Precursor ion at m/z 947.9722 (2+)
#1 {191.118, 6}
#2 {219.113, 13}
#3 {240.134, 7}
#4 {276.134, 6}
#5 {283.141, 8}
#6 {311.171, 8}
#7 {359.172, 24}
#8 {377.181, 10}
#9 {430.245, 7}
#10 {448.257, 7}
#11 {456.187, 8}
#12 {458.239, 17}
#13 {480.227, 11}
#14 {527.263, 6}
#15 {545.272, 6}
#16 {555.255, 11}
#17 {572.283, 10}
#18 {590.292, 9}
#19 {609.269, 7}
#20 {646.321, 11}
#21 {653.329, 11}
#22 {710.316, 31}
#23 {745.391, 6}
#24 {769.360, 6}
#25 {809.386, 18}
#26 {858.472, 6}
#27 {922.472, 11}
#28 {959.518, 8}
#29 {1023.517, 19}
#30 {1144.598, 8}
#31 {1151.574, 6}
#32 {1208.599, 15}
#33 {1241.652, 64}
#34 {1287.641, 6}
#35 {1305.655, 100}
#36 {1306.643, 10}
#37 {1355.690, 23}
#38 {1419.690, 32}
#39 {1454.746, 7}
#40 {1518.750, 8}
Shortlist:
#1 FAGTVNPGQTLVTEM(+15.99)WK [0.99]
Calculated mass: 1893.9295 Da | Intensity explained: 88% | Bonds covered: 13 of 16 | Protein: Peroxisomal hydratase-dehydrogenase-epimerase (SMACR_09269, A0A8S8ZHD1) | Stretches of unproven order: F1-A2, M15-K17
Assignments: 191.118 (a(2)); 219.113 (b(2)); 276.134 (b(3)); 283.141 (int. PGQ); 311.171 (int. VNP); 359.172 (b(4)-H2O); 377.181 (b(4)); 458.239 (b(5)-H2O); 480.227 (y(3)); 545.272 (y(4)-CH4SO); 572.283 (b(6)-H2O); 590.292 (b(6)); 609.269 (y(4)); 646.321 (y(5)-CH4SO); 653.329 (y(11)++); 710.316 (y(5)); 745.391 (y(6)-CH4SO); 809.386 (y(6)); 858.472 (y(7)-CH4SO); 922.472 (y(7)); 959.518 (y(8)-CH4SO); 1023.517 (y(8)); 1144.598 (y(10)-CH4SO); 1151.574 (y(9)); 1208.599 (y(10)); 1241.652 (y(11)-CH4SO); 1287.641 (y(11)-H2O); 1305.655 (y(11)); 1355.690 (y(12)-CH4SO); 1419.690 (y(12)); 1518.750 (y(13))

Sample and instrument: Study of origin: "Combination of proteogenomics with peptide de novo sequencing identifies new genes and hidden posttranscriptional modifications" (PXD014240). The biological source of the sample is Sordaria macrospora. Sample details: strain: R19027 (wild type); genotype: wild type; genome: PRJNA391581; material: mycelium; time: 7 days; medium: BMM liquid medium; method: trypsin digestion, pH 8. Digest: trypsin.